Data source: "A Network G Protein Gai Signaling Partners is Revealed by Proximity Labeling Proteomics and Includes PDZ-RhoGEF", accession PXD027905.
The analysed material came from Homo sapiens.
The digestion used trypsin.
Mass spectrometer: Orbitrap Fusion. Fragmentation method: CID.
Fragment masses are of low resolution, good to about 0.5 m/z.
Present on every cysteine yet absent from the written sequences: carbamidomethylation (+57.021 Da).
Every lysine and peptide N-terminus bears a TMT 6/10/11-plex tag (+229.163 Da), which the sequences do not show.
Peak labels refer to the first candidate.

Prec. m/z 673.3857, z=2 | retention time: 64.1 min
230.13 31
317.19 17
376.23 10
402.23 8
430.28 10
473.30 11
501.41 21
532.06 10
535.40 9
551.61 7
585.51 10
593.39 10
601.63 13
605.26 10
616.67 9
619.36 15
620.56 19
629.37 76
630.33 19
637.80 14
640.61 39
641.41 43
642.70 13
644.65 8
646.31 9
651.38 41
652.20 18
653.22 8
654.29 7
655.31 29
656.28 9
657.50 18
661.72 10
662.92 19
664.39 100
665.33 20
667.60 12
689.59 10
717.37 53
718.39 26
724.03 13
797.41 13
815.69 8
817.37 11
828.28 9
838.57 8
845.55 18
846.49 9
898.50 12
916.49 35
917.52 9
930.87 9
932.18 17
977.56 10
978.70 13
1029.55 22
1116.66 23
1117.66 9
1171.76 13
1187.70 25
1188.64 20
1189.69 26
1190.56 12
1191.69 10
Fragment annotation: 664.39 -> prec-H2O 2+, 629.37 -> b4, 717.37 -> y7, 916.49 -> y9, 718.39 -> y7 M+1, 1029.55 -> y10, 501.41 -> b3, 630.33 -> b4 M+1, 845.55 -> y8, 317.19 -> b1, 1171.76 -> b10, 797.41 -> b6, 898.50 -> b7, 473.30 -> a3, 430.28 -> b2, 846.49 -> y8 M+1, 917.52 -> y9 M+1, 402.23 -> a2
Peptide: SLAQPATTTAR, high, 99%
Calculated mass: 1344.7564 Da; Mass error: +0.3 ppm; Share of listed intensity explained: 40%; Precursor neutral mass: 1344.757 Da; Residues whose order the peaks leave open: P5-A6, T8-A10